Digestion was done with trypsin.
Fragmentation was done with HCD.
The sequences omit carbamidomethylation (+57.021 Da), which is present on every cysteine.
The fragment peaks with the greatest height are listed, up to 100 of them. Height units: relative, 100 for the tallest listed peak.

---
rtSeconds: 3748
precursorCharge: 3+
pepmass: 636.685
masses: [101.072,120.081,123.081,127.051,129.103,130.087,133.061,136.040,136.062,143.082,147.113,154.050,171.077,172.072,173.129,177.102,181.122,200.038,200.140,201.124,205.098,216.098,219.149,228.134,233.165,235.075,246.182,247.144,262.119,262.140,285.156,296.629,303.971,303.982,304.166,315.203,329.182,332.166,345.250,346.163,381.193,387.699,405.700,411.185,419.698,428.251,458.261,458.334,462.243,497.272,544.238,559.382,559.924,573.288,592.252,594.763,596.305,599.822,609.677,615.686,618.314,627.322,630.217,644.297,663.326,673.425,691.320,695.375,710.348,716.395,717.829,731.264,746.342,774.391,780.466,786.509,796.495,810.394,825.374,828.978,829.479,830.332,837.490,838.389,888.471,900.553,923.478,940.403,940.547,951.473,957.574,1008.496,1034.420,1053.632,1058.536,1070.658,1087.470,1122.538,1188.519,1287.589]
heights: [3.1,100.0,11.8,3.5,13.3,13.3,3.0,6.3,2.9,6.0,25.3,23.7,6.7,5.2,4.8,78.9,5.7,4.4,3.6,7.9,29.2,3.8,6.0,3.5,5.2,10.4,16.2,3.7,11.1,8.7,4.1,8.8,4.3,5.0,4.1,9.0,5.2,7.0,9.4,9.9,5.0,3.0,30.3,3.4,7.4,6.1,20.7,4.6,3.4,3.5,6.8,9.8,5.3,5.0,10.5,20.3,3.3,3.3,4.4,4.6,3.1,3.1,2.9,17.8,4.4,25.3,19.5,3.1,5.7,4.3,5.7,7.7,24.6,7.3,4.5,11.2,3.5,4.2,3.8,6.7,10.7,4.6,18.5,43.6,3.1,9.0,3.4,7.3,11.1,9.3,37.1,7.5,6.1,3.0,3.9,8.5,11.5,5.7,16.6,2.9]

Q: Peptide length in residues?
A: 17 residues.

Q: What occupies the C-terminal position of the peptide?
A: That is lysine (K).

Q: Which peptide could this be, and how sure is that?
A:
1. SM(+15.99)NSRVFIGNLNTLVVK 0.99

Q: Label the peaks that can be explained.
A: 120.081: immonium F | 838.389: b7 | 957.574: y9 | 147.113: y1 | 673.425: y6 | 691.320: b6 | 837.490: y15(2+) | 246.182: y2 | 130.087: y1-17 | 129.103: y1-18 | 786.509: y7 | 940.547: y9-17 | 829.479: y15-17(2+) 13C | 592.252: b5 | 235.075: b2 | 346.163: b6(2+) | 559.382: y5 | 345.250: y3 | 951.473: b8 | 900.553: y8 | 296.629: b5(2+) | 1070.658: y10 | 1008.496: b9 | 419.698: b7(2+) | 774.391: b7-64 | 828.978: y15-17(2+) | 171.077: b2-64 | 428.251: internal-NTLV | 219.149: internal-VF-28 | 1122.538: b10 | 329.182: internal-LNT | 172.072: internal-GN | 173.129: y3(2+) | 458.334: y4 | 780.466: y14(2+) | 663.326: a6 | 810.394: a7 | 285.156: internal-IGN | 1058.536: b10-64 | 216.098: internal-NT | 247.144: internal-VF | 200.140: internal-NL-28 | 228.134: internal-NL | 923.478: a8 | 411.185: b7-17(2+) | 627.322: b6-64 | 618.314: b11(2+) | 1053.632: y10-17

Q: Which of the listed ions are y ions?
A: y1, y2, y3, y4, y5, y6, y7, y8, y9, y10, y14 and y15.

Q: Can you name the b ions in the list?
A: b2, b5, b6, b7, b8, b9, b10 and b11.